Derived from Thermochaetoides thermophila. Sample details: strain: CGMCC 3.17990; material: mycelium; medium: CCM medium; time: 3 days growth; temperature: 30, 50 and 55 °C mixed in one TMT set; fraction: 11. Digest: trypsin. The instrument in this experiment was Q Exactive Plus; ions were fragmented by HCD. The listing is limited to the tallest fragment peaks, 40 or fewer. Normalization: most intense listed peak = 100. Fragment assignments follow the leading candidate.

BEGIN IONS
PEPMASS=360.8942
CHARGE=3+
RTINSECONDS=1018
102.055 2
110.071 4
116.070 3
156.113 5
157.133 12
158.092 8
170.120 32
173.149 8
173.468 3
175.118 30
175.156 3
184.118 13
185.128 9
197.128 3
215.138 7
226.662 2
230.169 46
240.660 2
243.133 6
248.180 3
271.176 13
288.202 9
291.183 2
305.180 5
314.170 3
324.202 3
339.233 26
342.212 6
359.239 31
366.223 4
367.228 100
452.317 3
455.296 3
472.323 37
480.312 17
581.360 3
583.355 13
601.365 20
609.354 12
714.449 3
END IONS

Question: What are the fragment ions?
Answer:
y1 +R 175.118
y2 +I 288.202
y4 +AI 472.323
y5 +E 601.365
y6 +L 714.449
b1 +[TMT6plex]-H 367.228
b1^2 184.118
b2 +L 480.312
b2^2 240.660
b3 +E 609.354
b3^2 305.180
y1-NH3 158.092
y2-NH3 271.176
y4-NH3 455.296
y5-H2O 583.355
a1 339.233
a2 452.317
a3 581.360
int. AI-CO 157.133
int. AI 185.128
int. LE-CO 215.138
int. LE 243.133
int. LEA 314.170
E immonium 102.055
H immonium 110.071
cleaved tag 230.169

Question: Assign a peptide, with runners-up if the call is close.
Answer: {"[TMT6plex]-HLEAIIR": "85%", "[TMT6plex]-HLEIAIR": "10%"}
The peaks leave doubt about the order of one residue pair.

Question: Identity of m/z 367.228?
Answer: m/z 367.228 is due to b1, that is, the first residue (H), charge 1+.

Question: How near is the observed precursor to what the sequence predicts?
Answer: Taking 360.8957 as the calculated m/z, the error equals -4.3 ppm.